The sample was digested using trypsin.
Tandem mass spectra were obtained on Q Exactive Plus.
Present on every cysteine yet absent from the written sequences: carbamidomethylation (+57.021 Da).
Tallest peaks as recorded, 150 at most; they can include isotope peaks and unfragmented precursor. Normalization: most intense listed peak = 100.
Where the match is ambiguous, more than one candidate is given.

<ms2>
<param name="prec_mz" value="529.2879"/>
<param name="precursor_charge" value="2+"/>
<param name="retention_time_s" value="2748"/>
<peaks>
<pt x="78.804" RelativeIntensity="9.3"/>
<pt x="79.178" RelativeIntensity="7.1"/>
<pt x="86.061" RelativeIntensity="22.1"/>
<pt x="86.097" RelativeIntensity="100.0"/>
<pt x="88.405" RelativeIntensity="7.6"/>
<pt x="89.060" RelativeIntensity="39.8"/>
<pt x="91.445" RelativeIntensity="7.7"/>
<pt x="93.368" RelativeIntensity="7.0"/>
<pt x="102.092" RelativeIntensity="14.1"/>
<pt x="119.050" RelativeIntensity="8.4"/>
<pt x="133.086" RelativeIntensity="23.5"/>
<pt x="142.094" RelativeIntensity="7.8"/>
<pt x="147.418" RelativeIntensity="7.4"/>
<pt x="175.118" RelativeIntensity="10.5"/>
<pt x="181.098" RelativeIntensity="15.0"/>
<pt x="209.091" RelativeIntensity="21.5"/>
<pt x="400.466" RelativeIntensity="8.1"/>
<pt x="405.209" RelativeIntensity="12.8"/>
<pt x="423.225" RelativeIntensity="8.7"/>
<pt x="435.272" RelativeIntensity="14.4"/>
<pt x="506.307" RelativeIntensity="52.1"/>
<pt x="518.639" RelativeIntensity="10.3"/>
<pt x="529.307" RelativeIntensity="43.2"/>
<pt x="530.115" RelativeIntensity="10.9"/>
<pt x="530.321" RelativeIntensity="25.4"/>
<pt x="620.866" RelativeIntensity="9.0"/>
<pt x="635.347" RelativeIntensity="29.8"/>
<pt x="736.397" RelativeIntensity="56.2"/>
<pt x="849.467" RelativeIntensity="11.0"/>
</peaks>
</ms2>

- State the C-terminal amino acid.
  R (arginine).

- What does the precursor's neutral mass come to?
  Neutral mass: 1056.561 Da; formula: (m/z − 1.00728) × 2.

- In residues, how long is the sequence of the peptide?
  It contains 9 residues.

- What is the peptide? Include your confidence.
  [-17.0265]-QPITEAFIR [firm]

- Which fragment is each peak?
  86.097: immonium L/I | 736.397: y6 | 506.307: y4 | 635.347: y5 | 209.091: b2 | 181.098: a2 | 435.272: y3 | 405.209: b4-H2O | 849.467: y7 | 175.118: y1 | 423.225: b4

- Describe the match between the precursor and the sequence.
  Theoretical m/z 529.2875; mass error +0.8 ppm.

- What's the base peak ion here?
  What appears at m/z 86.097 is immonium L/I, namely the immonium ion of leucine or isoleucine.